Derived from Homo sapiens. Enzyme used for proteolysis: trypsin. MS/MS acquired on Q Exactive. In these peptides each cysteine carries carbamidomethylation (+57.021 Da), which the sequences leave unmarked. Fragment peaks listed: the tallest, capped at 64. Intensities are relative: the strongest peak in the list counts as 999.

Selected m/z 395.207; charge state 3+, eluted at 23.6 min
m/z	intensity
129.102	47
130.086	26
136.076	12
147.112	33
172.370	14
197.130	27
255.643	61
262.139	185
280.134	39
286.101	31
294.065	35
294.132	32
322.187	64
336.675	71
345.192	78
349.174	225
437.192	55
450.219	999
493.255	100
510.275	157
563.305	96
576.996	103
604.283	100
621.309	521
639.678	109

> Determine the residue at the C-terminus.
Lysine [K].

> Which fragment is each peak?
* 450.219 = y4
* 621.309 = b6
* 349.174 = y3
* 262.139 = y2
* 604.283 = b6-NH3
* 493.255 = b5
* 563.305 = y5
* 322.187 = b3
* 437.192 = HGNQ internal
* 129.102 = y1-H2O
* 147.112 = y1
* 130.086 = y1-NH3

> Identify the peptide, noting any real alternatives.
  ALHGNQITSDK (0.99)

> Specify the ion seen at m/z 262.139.
You are looking at y2 at m/z 262.139, which corresponds to the last 2 residues (DK), charge 1+.